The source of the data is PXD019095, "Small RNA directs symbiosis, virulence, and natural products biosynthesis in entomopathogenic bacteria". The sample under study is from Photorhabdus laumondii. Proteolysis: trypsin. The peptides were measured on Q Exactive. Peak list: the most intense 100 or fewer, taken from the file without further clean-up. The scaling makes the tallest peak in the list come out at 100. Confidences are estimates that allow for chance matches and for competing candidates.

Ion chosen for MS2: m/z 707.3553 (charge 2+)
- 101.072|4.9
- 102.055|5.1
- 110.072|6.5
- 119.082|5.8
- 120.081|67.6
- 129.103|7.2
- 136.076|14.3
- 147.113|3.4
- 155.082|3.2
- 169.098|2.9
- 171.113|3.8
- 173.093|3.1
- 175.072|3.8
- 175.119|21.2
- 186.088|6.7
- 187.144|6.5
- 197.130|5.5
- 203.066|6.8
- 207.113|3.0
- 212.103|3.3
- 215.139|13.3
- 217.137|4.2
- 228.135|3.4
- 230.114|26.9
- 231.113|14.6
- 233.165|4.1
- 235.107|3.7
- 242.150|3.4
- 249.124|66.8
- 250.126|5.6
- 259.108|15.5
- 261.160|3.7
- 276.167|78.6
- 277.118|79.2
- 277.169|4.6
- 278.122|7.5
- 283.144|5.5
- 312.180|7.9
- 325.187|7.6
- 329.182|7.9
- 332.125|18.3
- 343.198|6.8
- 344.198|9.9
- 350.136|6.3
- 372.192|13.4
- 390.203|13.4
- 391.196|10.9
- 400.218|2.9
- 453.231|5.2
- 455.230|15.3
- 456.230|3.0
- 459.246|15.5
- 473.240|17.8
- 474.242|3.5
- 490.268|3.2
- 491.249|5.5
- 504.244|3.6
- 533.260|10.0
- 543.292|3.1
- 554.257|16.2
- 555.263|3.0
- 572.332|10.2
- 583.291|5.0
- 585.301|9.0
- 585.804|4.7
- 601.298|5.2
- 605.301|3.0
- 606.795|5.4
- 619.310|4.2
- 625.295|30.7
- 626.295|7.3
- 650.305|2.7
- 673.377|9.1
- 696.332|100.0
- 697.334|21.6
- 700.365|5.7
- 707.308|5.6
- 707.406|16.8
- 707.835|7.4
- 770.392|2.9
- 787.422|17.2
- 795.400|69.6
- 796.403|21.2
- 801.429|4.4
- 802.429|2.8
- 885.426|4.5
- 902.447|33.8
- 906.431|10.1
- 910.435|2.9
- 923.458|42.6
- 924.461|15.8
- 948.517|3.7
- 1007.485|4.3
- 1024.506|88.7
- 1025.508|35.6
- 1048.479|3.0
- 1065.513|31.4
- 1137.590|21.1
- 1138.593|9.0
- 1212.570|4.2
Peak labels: 101.072 [Imm-Q] | 102.055 [a1] | 120.081 [Imm-F] | 136.076 [Imm-Y] | 171.113 [internal-VA] | 175.119 [y1] | 187.144 [internal-IT-CO] | 197.130 [internal-IT-H2O] | 207.113 [internal-AY-CO] | 212.103 [internal-TQ-H2O] | 215.139 [internal-IT] | 228.135 [internal-QV] | 230.114 [internal-TQ] | 233.165 [internal-FI-CO] | 235.107 [internal-AY] | 242.150 [internal-VAA] | 249.124 [a2] | 250.126 [a2 isotope] | 259.108 [b2-H2O] | 261.160 [internal-FI] | 276.167 [y2] | 277.118 [b2] | 277.169 [y2 isotope] | 278.122 [b2 isotope] | 325.187 [internal-ITQ-H2O] | 329.182 [internal-TQV] | 343.198 [internal-ITQ] | 350.136 [internal-AYD] | 372.192 [b3-H2O] | 390.203 [b3] | 391.196 [y3] | 400.218 [internal-TQVA] | 453.231 [y8-H2O 2+] | 473.240 [b4-H2O] | 474.242 [b4-H2O isotope] | 490.268 [internal-FITQ] | 491.249 [b4] | 504.244 [y9-NH3 2+] | 554.257 [y4] | 555.263 [y4 isotope] | 601.298 [b5-H2O] | 619.310 [b5] | 625.295 [y5] | 626.295 [y5 isotope] | 696.332 [y6] | 697.334 [y6 isotope] | 700.365 [b6-H2O] | 795.400 [y7] | 796.403 [y7 isotope] | 906.431 [y8-NH3] | 923.458 [y8] | 924.461 [y8 isotope] | 1007.485 [y9-NH3] | 1024.506 [y9] | 1025.508 [y9 isotope] | 1137.590 [y10] | 1138.593 [y10 isotope]
Top candidate: EFITQVAAYDTR, confident
Modified residues: none
Chemical formula: C63H96N16O21
Theoretical neutral mass: 1412.6936 Da
Bonds covered: 10 of 11
From protein: ECA polysaccharide chain length modulation protein (wzzE, A0A6L9JRT6)
Order taken from the database: E1-F2